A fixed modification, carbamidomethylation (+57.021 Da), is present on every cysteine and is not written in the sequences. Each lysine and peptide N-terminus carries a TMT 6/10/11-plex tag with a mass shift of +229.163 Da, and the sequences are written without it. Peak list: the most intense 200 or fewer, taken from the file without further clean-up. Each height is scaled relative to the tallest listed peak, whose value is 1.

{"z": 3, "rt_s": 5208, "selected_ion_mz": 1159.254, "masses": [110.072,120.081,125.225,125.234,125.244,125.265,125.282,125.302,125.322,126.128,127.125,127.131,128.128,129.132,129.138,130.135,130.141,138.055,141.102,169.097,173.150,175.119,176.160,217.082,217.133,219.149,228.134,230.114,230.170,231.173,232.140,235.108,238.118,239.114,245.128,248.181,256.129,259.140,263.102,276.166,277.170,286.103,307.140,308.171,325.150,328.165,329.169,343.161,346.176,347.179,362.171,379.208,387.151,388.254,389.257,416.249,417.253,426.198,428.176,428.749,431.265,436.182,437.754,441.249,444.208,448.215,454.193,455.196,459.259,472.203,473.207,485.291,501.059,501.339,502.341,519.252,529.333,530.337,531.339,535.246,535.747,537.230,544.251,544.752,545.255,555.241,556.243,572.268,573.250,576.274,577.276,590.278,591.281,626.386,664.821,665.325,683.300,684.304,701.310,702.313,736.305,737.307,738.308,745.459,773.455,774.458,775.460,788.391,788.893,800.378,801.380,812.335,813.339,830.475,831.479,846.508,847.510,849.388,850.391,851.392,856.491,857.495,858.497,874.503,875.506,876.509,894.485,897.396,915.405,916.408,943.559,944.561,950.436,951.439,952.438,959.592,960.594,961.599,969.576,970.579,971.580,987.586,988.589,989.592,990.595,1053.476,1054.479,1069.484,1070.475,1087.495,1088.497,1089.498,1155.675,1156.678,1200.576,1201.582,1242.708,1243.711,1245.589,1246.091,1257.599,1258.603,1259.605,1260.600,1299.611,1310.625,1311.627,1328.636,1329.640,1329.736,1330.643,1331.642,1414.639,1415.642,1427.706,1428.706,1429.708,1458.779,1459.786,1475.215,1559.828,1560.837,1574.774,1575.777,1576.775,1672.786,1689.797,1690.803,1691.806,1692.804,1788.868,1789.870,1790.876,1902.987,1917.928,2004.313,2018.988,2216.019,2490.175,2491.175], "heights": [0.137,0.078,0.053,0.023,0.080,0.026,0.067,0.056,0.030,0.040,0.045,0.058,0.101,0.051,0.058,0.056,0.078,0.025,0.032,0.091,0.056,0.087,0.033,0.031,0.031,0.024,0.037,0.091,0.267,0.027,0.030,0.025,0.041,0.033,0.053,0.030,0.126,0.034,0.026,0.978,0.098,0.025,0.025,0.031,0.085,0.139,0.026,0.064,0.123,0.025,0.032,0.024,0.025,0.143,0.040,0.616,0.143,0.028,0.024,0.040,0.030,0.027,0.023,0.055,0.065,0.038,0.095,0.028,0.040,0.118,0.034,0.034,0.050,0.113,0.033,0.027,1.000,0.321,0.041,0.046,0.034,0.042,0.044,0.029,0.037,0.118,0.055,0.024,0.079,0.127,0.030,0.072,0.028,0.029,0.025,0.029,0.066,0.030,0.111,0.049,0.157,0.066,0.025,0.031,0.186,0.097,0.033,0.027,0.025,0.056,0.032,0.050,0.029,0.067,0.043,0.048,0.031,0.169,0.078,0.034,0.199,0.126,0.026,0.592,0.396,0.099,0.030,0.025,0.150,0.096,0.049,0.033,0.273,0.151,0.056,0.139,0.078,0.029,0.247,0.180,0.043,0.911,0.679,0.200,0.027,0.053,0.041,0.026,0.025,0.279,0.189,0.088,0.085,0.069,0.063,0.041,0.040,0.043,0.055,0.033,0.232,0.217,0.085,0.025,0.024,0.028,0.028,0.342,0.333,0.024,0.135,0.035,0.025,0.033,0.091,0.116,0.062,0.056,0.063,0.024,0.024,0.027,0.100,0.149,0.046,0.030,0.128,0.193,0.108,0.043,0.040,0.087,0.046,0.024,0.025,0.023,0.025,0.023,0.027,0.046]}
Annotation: 175.12 y1, 276.17 y2, 448.22 y4, 519.25 y5, 576.27 y6, 736.31 y7, 849.39 y8, 950.44 y9, 1087.50 y10, 544.25 y10^2, 1200.58 y11, 1257.60 y12, 1328.64 y13, 664.82 y13^2, 1427.71 y14, 1574.77 y15, 1689.80 y16, 1788.87 y17, 416.25 b1, 529.33 b2, 626.39 b3, 773.46 b4, 874.50 b5, 987.59 b6, 1155.68 b8, 1242.71 b9, 1329.74 b10, 1458.78 b11, 1559.83 b12, 259.14 y2-NH3, 1069.48 y10-H2O, 1070.48 y10-NH3, 535.25 y10-H2O^2, 1310.63 y13-H2O, 1672.79 y16-NH3, 856.49 b5-H2O, 969.58 b6-H2O, 388.25 a1, 501.34 a2, 745.46 a4, 846.51 a5, 959.59 a6, 141.10 PA-CO internal, 169.10 PA internal, 217.08 SE internal, 217.13 PF-CO internal, 228.13 QV internal, 230.11 TQ internal, 235.11 DF-CO internal, 238.12 PAS-H2O internal, 239.11 HT internal, 245.13 PF internal, 256.13 PAS internal, 263.10 DF internal, 308.17 GLH internal, 328.17 PFT-H2O internal, 343.16 QVD internal, 346.18 PFT internal, 362.17 VDF internal, 379.21 AGLH internal, 444.21 TQVD internal, 459.26 LPFT internal, 472.20 PASSE internal, 573.25 PASSET internal, 110.07 Imm-H, 120.08 Imm-F, 230.17 cleaved tag, 126.13 reporter, 127.13 reporter, 127.13 reporter, 128.13 reporter, 129.13 reporter, 129.14 reporter, 130.14 reporter, 130.14 reporter, 231.17 cleaved tag M+1, 277.17 y2 M+1, 329.17 PFT-H2O internal M+1, 347.18 PFT internal M+1, 389.26 a1 M+1, 417.25 b1 M+1, 473.21 PASSE internal M+1, 502.34 a2 M+1, 530.34 b2 M+1, 531.34 b2 M+2, 535.75 y10-H2O^2 M+1, 544.75 y10^2 M+1, 545.26 y10^2 M+2, 577.28 y6 M+1, 665.33 y13^2 M+1, 737.31 y7 M+1, 738.31 y7 M+2, 774.46 b4 M+1, 775.46 b4 M+2, 847.51 a5 M+1, 850.39 y8 M+1, 851.39 y8 M+2, 857.50 b5-H2O M+1, 858.50 b5-H2O M+2, 875.51 b5 M+1, 876.51 b5 M+2, 951.44 y9 M+1, 952.44 y9 M+2, 960.59 a6 M+1, 961.60 a6 M+2, 970.58 b6-H2O M+1, 971.58 b6-H2O M+2, 988.59 b6 M+1, 989.59 b6 M+2, 990.60 b6 M+3, 1088.50 y10 M+1, 1089.50 y10 M+2, 1156.68 b8 M+1, 1201.58 y11 M+1, 1243.71 b9 M+1, 1258.60 y12 M+1, 1259.61 y12 M+2, 1260.60 y12 M+3, 1311.63 y13-H2O M+1, 1329.64 y13 M+1, 1330.64 y13 M+2, 1331.64 y13 M+3, 1428.71 y14 M+1, 1429.71 y14 M+2, 1459.79 b11 M+1, 1560.84 b12 M+1, 1575.78 y15 M+1, 1576.78 y15 M+2, 1690.80 y16 M+1, 1691.81 y16 M+2, 1692.80 y16 M+3
Best match: WLPFTIPASSETQVDFVAGLHTLCGAGDTR (high)
Modified residues: only the fixed ones
Calculated mass: 3474.7445 Da
Intensity explained: 84%
Bonds covered: 27 of 29
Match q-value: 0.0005
From protein: Homogentisate 1,2-dioxygenase (hgd, A0A8C5CBV2)
Measured neutral mass: 3474.740 Da

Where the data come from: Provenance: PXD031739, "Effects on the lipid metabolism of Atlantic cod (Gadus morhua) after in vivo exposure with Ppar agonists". This sample is of Gadus morhua origin. The sample: material: liver. For digestion, trypsin was used. Instrument: Q Exactive; fragmentation: HCD.